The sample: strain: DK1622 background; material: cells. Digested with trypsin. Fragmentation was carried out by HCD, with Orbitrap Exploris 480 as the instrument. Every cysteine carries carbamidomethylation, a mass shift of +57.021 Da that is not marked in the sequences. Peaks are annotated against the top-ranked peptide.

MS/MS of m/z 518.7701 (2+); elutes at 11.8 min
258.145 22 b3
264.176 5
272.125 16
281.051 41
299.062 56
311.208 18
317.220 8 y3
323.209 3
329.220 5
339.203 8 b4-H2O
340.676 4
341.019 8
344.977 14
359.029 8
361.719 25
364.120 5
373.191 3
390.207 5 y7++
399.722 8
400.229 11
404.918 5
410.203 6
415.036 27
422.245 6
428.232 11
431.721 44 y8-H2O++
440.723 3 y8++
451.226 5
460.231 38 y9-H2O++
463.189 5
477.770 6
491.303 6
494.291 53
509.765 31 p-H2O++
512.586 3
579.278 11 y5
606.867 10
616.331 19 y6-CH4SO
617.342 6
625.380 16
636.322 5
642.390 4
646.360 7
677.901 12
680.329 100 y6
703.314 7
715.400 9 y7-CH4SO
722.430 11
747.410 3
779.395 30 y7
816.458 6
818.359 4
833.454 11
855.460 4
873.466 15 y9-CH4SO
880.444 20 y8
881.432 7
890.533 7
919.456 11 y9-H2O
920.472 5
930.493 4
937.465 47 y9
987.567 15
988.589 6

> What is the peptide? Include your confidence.
VGTVTM[+15.9949]DVAK, near certain, 99%
Another precursor seems to contribute: AEAAPKPPAPPKPQR (3+, m/z 518.96): b3 272.125, y3 400.229, y5 625.380, y6 722.430, b9 833.454, y9 987.567